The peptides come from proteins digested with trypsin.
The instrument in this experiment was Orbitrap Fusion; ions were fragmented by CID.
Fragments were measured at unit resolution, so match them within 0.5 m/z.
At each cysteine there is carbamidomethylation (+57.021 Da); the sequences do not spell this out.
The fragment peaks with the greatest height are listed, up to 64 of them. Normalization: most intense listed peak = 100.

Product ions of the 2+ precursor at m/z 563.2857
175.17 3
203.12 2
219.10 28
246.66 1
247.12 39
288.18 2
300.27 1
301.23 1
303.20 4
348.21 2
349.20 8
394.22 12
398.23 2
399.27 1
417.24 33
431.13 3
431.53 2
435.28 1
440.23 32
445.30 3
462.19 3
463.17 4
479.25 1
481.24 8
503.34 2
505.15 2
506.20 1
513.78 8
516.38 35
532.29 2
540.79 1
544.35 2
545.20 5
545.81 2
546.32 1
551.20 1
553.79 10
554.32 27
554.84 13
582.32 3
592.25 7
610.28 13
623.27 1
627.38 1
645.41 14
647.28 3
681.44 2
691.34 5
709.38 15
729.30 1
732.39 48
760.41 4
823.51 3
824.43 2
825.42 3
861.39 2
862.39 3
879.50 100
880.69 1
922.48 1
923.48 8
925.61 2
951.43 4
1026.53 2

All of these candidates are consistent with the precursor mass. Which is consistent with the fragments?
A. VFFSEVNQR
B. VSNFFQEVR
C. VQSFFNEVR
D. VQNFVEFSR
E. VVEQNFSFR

The answer is A, VFFSEVNQR.

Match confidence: 99%
Labelled peaks:
| m/z | ion |
|---|---|
| 175.17 | y1 |
| 219.10 | a2 |
| 247.12 | b2 |
| 303.20 | y2 |
| 394.22 | b3 |
| 417.24 | y3 |
| 440.23 | y7²⁺ |
| 463.17 | b4-H2O |
| 481.24 | b4 |
| 513.78 | y8²⁺ |
| 516.38 | y4 |
| 554.32 | p-H2O²⁺ |
| 582.32 | a5 |
| 592.25 | b5-H2O |
| 610.28 | b5 |
| 645.41 | y5 |
| 691.34 | b6-H2O |
| 709.38 | b6 |
| 732.39 | y6 |
| 823.51 | b7 |
| 824.43 | b7 M+1 |
| 861.39 | y7-H2O |
| 862.39 | y7-NH3 |
| 879.50 | y7 |
| 880.69 | y7 M+1 |
| 923.48 | a8 |
| 951.43 | b8 |
| 1026.53 | y8 |